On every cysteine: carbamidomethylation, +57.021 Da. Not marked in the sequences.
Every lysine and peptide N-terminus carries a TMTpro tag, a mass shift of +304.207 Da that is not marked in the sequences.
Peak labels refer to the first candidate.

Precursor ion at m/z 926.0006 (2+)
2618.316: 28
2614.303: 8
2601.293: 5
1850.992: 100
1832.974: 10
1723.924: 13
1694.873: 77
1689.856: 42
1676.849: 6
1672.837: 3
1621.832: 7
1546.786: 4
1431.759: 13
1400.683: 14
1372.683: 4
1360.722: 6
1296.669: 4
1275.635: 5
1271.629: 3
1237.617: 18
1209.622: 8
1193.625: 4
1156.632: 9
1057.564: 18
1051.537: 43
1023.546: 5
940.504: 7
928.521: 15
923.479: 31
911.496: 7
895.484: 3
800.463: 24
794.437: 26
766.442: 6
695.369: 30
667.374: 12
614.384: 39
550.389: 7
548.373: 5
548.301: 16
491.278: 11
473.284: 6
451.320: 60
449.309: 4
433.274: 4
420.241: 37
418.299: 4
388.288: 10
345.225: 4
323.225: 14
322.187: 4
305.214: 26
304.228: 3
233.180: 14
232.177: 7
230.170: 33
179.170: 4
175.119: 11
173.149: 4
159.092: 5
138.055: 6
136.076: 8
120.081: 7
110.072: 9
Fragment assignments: 451.32 y1 | 614.38 y2 | 800.46 y3 | 928.52 y4 | 1057.56 y5 | 1156.63 y6 | 1360.72 y8 | 1431.76 y9 | 420.24 b1 | 491.28 b2 | 548.30 b3 | 695.37 b4 | 794.44 b5 | 923.48 b6 | 1051.54 b7 | 1237.62 b8 | 1400.68 b9 | 911.50 y4-17 | 667.37 a4 | 766.44 a5 | 895.48 a6 | 1023.55 a7 | 1209.62 a8 | 1372.68 a9 | 1850.99 p | 120.08 imm. F | 136.08 imm. Y | 159.09 imm. W | 305.21 intact tag
Sequence: DAGFVEQWYK (0.99)
Calculated monoisotopic mass: 1849.9860 Da
Cleavages seen: 9 of 9
From protein: Beta-glucuronidase (GUSB, A0A9F2WDU9)
Order taken from the database: none

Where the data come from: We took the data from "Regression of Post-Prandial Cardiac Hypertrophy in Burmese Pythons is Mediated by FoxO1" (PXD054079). The sample originates from Python bivittatus. The digest was prepared with trypsin. The data come from Q Exactive HF-X. The software merged each recognised isotope cluster into one peak at charge 1.